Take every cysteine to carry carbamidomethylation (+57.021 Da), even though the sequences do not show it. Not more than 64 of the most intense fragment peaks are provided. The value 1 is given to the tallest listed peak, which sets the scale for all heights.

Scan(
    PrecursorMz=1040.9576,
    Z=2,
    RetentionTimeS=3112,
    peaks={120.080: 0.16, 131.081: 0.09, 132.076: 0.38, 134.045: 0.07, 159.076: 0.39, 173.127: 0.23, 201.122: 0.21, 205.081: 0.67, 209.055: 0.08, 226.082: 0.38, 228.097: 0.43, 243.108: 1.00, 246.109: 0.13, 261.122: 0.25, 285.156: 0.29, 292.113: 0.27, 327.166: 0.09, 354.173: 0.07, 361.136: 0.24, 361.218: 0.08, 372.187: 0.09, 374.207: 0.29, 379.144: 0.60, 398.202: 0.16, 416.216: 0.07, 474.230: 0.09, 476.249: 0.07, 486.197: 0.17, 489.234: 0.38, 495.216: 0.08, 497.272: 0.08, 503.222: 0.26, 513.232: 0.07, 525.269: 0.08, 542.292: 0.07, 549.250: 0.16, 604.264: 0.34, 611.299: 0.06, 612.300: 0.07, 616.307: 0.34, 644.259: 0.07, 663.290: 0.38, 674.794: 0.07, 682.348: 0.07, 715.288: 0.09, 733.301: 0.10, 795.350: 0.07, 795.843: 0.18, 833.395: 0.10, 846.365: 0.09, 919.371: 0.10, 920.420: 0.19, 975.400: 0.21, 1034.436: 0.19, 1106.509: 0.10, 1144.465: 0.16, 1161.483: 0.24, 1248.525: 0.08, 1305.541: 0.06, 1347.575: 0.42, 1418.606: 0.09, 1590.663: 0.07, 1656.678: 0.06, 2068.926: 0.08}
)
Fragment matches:
* 134.05 = y1 +D
* 205.08 = y2 +A
* 292.11 = y3 +S
* 379.14 = y4 +S
* 549.25 = y6 +GL
* 663.29 = y7 +N
* 833.40 = y9 +GL
* 920.42 = y10 +S
* 1106.51 = y11 +W
* 243.11 = b2 +NQ
* 503.22 = b4 +PY
* 616.31 = b5 +I
* 846.37 = b7 +DD
* 975.40 = b8 +E
* 1161.48 = b9 +W
* 1248.53 = b10 +S
* 1305.54 = b11 +G
* 1418.61 = b12 +L
* 361.14 = y4-H2O
* 226.08 = b2-NH3
* 486.20 = b4-NH3
* 1144.47 = b9-NH3
* 131.08 = int(SA-CO)
* 159.08 = int(SA)
* 173.13 = int(LS-CO)
* 201.12 = int(LS)
* 228.10 = int(SSA-H2O)
* 246.11 = int(SSA)
* 261.12 = int(PY)
* 285.16 = int(GLN)
* 372.19 = int(SGLN)
* 374.21 = int(PYI)
* 489.23 = int(PYID)
* 733.30 = int(PYIDDE)
Suggested sequence: NQPYIDDEWSGLNGLSSAD (99%)
Modifications: none; Formula: C89H129N23O35; Calculated monoisotopic mass: 2079.9021 Da; Precursor error: -0.7 ppm; Cleavages seen: 14 of 18; Taxon: Homo sapiens

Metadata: The origin of the sample is Homo sapiens. The method of fragmentation was HCD.